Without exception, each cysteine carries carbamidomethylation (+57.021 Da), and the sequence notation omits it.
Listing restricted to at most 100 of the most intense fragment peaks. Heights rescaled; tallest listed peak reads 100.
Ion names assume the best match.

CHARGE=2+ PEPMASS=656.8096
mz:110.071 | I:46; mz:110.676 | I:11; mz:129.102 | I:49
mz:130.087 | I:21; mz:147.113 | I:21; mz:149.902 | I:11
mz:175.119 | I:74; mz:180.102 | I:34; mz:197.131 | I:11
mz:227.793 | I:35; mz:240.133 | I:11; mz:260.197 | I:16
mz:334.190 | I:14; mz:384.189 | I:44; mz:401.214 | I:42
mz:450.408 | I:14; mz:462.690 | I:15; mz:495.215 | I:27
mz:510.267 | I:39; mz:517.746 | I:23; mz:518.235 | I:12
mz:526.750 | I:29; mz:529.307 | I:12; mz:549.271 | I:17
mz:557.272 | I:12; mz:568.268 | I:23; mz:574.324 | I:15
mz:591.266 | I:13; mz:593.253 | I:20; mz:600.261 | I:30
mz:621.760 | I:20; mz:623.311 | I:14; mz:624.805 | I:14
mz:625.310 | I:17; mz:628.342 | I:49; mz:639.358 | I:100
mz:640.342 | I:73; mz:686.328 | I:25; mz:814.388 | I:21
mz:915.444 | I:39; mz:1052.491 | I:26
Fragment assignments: 110.071 (imm(H)), 129.102 (y1-H2O), 130.087 (y1-NH3), 147.113 (y1), 260.197 (y2), 334.190 (b3-CH4SO), 462.690 (b7(2+)), 517.746 (y8-H2O(2+)), 518.235 (y8-NH3(2+)), 526.750 (y8(2+)), 549.271 (y4), 568.268 (y9-CH4SO(2+)), 591.266 (y9-H2O(2+)), 600.261 (y9(2+)), 686.328 (y5), 814.388 (y6), 915.444 (y7), 1052.491 (y8)
Ranked matches: {"IM[+15.9949]HTQHCEIK": "almost certain"}
Mods: oxidation on M2
Chemical formula: C54H89N17O17S2
Precursor error: -1.3 ppm
Backbone bonds with an ion: 9 of 9
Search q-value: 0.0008
Source protein: RB1-inducible coiled-coil protein 1 (Rb1cc1, Q9ESK9)
Residues: 939-948
Protein's organism: Mus musculus
Order not shown by the fragments: none

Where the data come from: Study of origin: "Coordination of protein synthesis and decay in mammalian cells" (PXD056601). This one is from Mus musculus. The enzyme used for digestion was trypsin. Fragmentation by HCD; spectra measured on Orbitrap Exploris 480.